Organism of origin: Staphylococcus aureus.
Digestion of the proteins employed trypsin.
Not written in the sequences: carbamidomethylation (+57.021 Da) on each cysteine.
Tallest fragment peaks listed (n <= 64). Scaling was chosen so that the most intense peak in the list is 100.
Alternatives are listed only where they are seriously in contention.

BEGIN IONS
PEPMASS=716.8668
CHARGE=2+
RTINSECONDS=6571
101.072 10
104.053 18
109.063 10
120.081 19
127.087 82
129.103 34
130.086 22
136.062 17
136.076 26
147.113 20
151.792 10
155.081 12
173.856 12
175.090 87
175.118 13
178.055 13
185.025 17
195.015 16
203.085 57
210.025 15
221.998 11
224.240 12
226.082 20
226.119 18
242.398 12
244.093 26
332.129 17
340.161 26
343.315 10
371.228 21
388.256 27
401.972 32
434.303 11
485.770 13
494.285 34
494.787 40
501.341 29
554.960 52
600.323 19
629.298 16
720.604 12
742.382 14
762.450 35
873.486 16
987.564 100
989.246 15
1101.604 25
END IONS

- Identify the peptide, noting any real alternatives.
  1. AMENPQNFIQLK 99%

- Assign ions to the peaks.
  147.11 -> y1+, 388.26 -> y3+, 501.34 -> y4+, 762.45 -> y6+, 987.56 -> y8+, 494.29 -> y8++, 1101.60 -> y9+, 203.09 -> b2+, 332.13 -> b3+, 129.10 -> y1-H2O+, 130.09 -> y1-NH3+, 371.23 -> y3-NH3+, 873.49 -> y7-NH3+, 485.77 -> y8-NH3++, 175.09 -> a2+, 226.08 -> int(EN-H2O), 226.12 -> int(PQ), 244.09 -> int(EN), 340.16 -> int(NPQ), 101.07 -> Imm-Q, 104.05 -> Imm-M, 120.08 -> Imm-F, 494.79 -> y8++ isotope

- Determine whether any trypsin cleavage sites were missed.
  There are none.

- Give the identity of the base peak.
  What appears at m/z 987.564 is y8+, namely the last 8 residues (PQNFIQLK), charge 1+.

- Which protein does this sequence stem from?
  DNA topoisomerase 3 (topB, Q99S17), residues 474 to 485.